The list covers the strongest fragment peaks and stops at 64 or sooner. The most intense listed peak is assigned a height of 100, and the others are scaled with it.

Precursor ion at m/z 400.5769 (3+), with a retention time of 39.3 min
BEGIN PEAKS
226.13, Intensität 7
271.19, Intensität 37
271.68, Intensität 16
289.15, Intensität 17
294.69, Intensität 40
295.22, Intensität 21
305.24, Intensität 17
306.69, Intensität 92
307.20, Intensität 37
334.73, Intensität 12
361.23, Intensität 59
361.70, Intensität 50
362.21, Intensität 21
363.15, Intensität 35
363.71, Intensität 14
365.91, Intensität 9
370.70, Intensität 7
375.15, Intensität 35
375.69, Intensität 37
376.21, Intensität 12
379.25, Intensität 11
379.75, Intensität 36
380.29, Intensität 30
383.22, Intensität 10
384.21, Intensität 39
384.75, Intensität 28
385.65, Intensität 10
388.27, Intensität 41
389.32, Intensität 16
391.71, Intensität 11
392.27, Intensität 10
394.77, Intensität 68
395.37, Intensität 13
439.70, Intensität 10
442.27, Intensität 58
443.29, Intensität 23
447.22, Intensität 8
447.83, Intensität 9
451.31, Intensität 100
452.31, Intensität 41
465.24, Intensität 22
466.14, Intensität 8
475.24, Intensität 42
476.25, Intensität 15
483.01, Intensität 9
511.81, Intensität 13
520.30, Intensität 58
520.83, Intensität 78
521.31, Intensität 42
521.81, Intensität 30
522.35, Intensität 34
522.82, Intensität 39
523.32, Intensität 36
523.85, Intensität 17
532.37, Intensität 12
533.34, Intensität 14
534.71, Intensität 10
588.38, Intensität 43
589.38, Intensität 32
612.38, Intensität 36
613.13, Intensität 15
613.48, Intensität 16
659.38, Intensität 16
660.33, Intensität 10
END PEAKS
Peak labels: b3++ = 306.69, precursor-H2O+++ = 394.77, b1+ = 442.27, y6+ = 588.38, y5+ = 475.24, y4+ = 388.27, y6++ = 294.69, y3-H2O+ or b2++ = 271.19, b3+ = 612.38, y8++ = 379.75, b4++ = 363.15, b1+ M+1 = 443.29, y3+ = 289.15, y7+ = 659.38, y5+ M+1 = 476.25, b6-H2O++ = 447.22, y8-H2O++ = 370.70
Top hit: [TMTpro]-HVALSVGGR
Confidence: secure
Molecular formula: C46[13C]7H91N15[15N]2O14
Calculated mass: 1198.7107 Da
Precursor error: -1.5 ppm
Cleavages seen: 6 of 8
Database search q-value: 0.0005
From protein: NudC domain-containing protein 2 (NUDCD2, Q8WVJ2)
Residues: 51-59
Observed mass: 1198.709 Da

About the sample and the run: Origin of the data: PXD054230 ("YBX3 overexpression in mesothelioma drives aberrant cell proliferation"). The biological material was derived from Homo sapiens. The study examines changes in RNA-binding proteins in malignant pleural mesothelioma using orthogonal organic phase separation (OOPS). Interfaces (RNA-bound proteins) and inputs (total proteome) of three patient-derived mesothelioma cell lines and healthy primary control cells grown under standard conditions were TMT-multiplexed and analysed, with each deposited result covering all cell lines. OOPS (AGPC phase partition) interfaces and inputs solubilised in RapiGest, reduced, alkylated, trypsin digested, TMTpro labelled, high-pH reverse-phase fractionated; nano-LC C18 on Orbitrap Eclipse, DDA with TMT MS2/MS3. Recorded for this sample: material: cultured cells; mixed conditions: mesothelioma patient-derived cell lines 7T, 8T, 13T and healthy primary control cells. Proteins were subjected to digestion with trypsin. The spectra were recorded with CID fragmentation. MS2 resolution: low (0.5 m/z tolerance).